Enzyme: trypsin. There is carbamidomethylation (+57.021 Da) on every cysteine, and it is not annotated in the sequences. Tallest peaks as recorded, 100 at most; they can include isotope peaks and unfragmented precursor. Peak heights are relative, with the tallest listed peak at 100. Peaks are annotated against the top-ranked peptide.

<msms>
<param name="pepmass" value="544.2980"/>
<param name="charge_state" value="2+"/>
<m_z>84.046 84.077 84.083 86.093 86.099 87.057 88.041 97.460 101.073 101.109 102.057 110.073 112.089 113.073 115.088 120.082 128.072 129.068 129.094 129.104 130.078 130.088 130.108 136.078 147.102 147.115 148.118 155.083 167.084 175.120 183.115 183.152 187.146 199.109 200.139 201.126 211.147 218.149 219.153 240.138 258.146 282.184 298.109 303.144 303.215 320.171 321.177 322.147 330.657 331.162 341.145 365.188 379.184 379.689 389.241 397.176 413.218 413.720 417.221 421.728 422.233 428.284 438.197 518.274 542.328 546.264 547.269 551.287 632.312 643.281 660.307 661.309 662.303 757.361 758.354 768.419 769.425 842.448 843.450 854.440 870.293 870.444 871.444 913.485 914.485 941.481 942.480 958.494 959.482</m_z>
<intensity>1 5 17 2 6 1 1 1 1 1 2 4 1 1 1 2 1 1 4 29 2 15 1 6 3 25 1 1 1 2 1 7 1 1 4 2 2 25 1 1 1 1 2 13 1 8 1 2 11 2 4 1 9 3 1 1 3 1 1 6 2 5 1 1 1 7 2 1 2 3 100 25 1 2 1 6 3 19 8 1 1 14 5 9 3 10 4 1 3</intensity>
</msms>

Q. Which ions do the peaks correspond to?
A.
m/z 136.078: imm(Y)
m/z 147.115: y1
m/z 148.118: y1+i
m/z 200.139: y2-H2O
m/z 201.126: y2-NH3
m/z 218.149: y2
m/z 219.153: y2+i
m/z 303.144: b2-NH3
m/z 320.171: b2
m/z 321.177: b2+i
m/z 322.147: b5-NH3^2
m/z 330.657: b5^2
m/z 331.162: b5^2+i
m/z 341.145: PEN internal
m/z 379.184: b6^2
m/z 379.689: b6^2+i
m/z 417.221: b3
m/z 428.284: y4
m/z 438.197: PENP internal
m/z 518.274: a4
m/z 542.328: y5
m/z 546.264: b4
m/z 547.269: b4+i
m/z 632.312: a5
m/z 643.281: b5-NH3
m/z 660.307: b5
m/z 661.309: b5+i
m/z 757.361: b6
m/z 768.419: y7
m/z 769.425: y7+i
m/z 842.448: a7
m/z 843.450: a7+i
m/z 870.444: b7
m/z 871.444: b7+i
m/z 913.485: a8
m/z 914.485: a8+i
m/z 941.481: b8
m/z 942.480: b8+i

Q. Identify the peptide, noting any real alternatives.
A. YRPENPIAK [99%]

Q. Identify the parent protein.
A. 60S ribosomal protein L7a (AaeL_AAEL005722, Q0IFE0, Aedes aegypti), residues 185 to 193; it is shared, with other genes numbering 1.

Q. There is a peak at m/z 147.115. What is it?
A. For m/z 147.115, the assignment is y1: the last residue (K), charge 1+.

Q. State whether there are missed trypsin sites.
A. No missed cleavages.